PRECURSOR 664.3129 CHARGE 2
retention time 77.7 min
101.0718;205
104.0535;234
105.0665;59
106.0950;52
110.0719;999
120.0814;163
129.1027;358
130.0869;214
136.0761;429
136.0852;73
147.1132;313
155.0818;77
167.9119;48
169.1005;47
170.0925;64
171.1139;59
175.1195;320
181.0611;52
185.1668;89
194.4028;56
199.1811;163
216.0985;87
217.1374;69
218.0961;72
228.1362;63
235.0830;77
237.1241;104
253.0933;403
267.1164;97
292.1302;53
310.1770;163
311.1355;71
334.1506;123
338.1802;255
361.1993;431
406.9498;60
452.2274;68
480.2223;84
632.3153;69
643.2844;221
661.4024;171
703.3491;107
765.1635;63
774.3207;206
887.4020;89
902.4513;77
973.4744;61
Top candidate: HDVGAYMLMYK (high)
PTMs: none | Mass error: +0.9 ppm | Share of listed intensity explained: 55% | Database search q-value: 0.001 | Protein match: DNA-dependent protein kinase catalytic subunit (PRKDC, P78527) | Organism: Homo sapiens | Observed mass: 1326.611 Da | Residues whose order the peaks leave open: H1-D2, V3-A5
What each peak is: 104.0535 Imm-M, 110.0719 Imm-H, 129.1027 y1-H2O, 130.0869 y1-NH3, 136.0761 Imm-Y, 147.1132 y1, 228.1362 internal-VGA, 235.0830 b2-H2O, 253.0933 b2, 292.1302 internal-GAY, 310.1770 y2, 334.1506 b3-H2O, 452.2274 a5, 480.2223 b5, 643.2844 b6, 774.3207 b7, 887.4020 b8

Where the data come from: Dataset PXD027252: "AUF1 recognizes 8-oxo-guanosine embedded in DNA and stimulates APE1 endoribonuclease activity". The sample is from Homo sapiens. Digest: trypsin. Fragmentation by HCD; spectra measured on Q Exactive.